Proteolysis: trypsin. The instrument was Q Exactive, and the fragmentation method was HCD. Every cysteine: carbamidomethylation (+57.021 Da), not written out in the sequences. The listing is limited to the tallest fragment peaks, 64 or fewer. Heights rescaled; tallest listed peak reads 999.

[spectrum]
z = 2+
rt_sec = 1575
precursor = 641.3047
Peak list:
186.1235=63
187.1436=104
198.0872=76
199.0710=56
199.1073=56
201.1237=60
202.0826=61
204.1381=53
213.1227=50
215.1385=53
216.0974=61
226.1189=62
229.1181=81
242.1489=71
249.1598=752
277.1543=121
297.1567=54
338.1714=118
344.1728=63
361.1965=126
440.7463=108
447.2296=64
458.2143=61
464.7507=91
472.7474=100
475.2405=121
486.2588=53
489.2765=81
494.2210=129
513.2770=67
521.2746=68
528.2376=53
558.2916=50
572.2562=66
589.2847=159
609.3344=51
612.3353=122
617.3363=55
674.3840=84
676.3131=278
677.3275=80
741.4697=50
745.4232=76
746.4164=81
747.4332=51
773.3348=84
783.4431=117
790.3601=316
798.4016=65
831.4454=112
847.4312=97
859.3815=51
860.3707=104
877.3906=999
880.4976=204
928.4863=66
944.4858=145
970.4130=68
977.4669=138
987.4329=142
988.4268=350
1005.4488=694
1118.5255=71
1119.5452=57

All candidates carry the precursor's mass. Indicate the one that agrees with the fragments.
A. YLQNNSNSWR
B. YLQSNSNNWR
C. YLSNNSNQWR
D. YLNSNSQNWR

B fits best.

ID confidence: 0.99
Labelled peaks: 877.3906 = y7, 249.1598 = a2, 1005.4488 = y8, 988.4268 = y8-NH3, 790.3601 = y6, 676.3131 = y5, 589.2847 = y4, 987.4329 = y8-H2O, 494.2210 = y8-H2O++, 361.1965 = y2, 475.2405 = y3, 277.1543 = b2, 860.3707 = y7-NH3, 773.3348 = y6-NH3, 198.0872 = internal-QS-H2O, 242.1489 = internal-LQ, 1118.5255 = y9, 572.2562 = y4-NH3, 344.1728 = y2-NH3, 202.0826 = internal-SN, 216.0974 = internal-QS, 458.2143 = y3-NH3, 859.3815 = y7-H2O